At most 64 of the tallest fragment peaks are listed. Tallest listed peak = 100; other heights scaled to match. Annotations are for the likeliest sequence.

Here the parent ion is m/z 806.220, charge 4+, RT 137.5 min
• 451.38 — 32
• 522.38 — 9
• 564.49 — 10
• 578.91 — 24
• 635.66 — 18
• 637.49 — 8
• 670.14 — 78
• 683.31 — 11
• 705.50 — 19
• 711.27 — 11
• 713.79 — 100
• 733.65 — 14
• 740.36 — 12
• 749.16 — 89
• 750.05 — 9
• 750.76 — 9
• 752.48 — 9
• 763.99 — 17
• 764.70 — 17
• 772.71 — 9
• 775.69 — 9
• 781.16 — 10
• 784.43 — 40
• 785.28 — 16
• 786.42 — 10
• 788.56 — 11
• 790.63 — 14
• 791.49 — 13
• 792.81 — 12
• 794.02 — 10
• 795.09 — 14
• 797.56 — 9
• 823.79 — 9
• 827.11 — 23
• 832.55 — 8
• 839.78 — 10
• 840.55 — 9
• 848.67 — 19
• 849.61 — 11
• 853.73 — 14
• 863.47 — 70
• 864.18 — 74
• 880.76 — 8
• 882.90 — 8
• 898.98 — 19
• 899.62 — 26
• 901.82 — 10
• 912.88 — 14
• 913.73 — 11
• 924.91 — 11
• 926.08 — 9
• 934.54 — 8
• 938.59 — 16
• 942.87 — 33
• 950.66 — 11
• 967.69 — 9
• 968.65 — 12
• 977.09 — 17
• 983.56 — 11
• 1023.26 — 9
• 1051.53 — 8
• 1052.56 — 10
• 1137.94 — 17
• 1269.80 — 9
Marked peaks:
451.38  y1
564.49  y2
670.14  y9++
705.50  b4
713.79  y10++
749.16  y11++
784.43  y12++
797.56  y4-NH3
848.67  y13++
863.47  b13++
898.98  b14++
942.87  b15++
977.09  y15++
1269.80  b9
Interpretation: (tmtpro)-AVVMPLQLIQEQAASPNAEIHILK(tmtpro) - 0.90
Mods: a TMTpro tag on the N-terminus and a TMTpro tag on K24
Calculated mass: 3220.8503 Da
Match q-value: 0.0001
Protein: Kinesin-like protein KIF22 (KIF22, Q14807)
Protein's organism: Homo sapiens
Measured neutral mass: 3220.851 Da
Order not shown by the fragments: A1-M4, P5-I9, Q10-E11, P16-I22

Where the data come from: The sample is from Homo sapiens. Experimental condition: strain: HEK293T; material: cultured cells; extract: AHA-labelled newly synthesized proteins, streptavidin enrichment. The sample was digested using trypsin. Instrument: Orbitrap Fusion Lumos, CID. Fragment tolerance: 0.5 m/z.